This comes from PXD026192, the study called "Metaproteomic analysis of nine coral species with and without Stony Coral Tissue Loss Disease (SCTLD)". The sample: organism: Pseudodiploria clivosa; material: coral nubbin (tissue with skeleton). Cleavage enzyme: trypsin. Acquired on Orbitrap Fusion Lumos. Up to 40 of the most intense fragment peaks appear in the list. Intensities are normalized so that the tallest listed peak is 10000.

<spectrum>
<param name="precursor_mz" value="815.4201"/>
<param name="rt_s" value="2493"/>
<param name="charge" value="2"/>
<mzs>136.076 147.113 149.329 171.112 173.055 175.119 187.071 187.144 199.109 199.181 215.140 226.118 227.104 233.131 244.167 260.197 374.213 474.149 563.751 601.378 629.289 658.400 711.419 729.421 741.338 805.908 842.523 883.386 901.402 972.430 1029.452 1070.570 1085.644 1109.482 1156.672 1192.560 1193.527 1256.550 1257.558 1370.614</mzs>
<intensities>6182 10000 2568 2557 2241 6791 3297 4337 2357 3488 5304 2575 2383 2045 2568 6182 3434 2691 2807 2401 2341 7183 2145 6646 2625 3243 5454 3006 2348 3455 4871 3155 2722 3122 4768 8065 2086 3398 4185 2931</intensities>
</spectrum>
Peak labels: y1 +K (147.113); y2 +I (260.197); y5 +PML (601.378); y6 +G (658.400); y7 +A (729.421); y8 +L (842.523); y10 +DK (1085.644); y11 +A (1156.672); b2 +GD (173.055); b5 +DGE (474.149); b9 (901.402); b10 +A (972.430); b11 +G (1029.452); b12++ +P (563.751); b13 +M (1257.558); b14 +L (1370.614); b9-H2O (883.386); b12-NH3 (1109.482); int(GE) (187.071); int(AGP) (226.118)
Peptide matches:
1) GDDGEADKLAGPMLIK, probability 90%
Chemical formula: C69H116N18O25S; Theoretical neutral mass: 1628.8080 Da; Precursor mass error: +10.8 ppm; Matched intensity: 54%; Precursor neutral mass: 1628.826 Da